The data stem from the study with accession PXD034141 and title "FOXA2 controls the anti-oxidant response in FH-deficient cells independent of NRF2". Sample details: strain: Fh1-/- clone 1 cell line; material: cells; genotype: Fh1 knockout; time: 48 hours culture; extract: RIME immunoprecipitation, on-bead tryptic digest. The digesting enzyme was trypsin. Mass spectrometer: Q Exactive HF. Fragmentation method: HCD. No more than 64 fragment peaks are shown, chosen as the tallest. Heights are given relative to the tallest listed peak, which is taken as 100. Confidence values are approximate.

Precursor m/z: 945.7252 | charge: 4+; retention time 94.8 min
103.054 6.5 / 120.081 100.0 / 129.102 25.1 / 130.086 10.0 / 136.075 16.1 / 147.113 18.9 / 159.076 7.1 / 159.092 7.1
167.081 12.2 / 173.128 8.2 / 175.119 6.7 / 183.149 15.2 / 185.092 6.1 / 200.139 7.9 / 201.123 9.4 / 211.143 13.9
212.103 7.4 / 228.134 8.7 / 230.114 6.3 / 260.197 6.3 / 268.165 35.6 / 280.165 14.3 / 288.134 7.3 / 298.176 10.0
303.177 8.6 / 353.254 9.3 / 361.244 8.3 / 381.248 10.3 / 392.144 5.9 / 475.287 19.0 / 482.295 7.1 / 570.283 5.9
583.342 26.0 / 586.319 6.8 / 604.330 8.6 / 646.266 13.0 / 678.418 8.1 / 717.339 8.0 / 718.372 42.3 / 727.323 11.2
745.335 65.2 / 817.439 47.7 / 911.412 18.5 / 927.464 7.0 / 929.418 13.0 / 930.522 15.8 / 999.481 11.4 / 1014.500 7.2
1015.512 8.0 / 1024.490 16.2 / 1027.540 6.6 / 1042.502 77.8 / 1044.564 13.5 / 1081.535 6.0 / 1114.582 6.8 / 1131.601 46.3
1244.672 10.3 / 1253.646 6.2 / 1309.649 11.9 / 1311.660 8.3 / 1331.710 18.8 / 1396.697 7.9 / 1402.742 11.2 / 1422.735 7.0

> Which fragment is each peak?
imm(F) at 120.08, y1-H2O at 129.10, y1-NH3 at 130.09, y1 at 147.11, int TG at 159.08, int PS-H2O at 167.08, int SL-CO at 173.13, int LP-CO at 183.15, int PS at 185.09, b2 at 200.14, int SL at 201.12, int LP at 211.14, int TGA-H2O at 212.10, int NL at 228.13, int TGA at 230.11, y2 at 260.20, int PLG at 268.17, int PSL-H2O at 280.17, int PSL at 298.18, y3 at 361.24, int LPLG at 381.25, int FED at 392.14, y4 at 475.29, int PLGLT at 482.30, b11++ at 570.28, y5-H2O at 586.32, y5 at 604.33, b6 at 646.27, a7 at 717.34, y6 at 718.37, b7-H2O at 727.32, b7 at 745.34, y7 at 817.44, b9-H2O at 911.41, b9 at 929.42, y8 at 930.52, b10-H2O at 1024.49, y9-NH3 at 1027.54, b10 at 1042.50, y9 at 1044.56, y10-NH3 at 1114.58, y10 at 1131.60, y11 at 1244.67, b13 at 1309.65, y12 at 1331.71, y13 at 1402.74, b14 at 1422.74

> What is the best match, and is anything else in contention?
KADDSEVPSLPLGLTGAFEDTSFASLSNLVNENTLK
Probability: 99%

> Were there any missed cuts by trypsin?
1 (after K1).

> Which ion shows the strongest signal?
The annotation at m/z 120.081 is imm(F), which stands for the immonium ion of phenylalanine.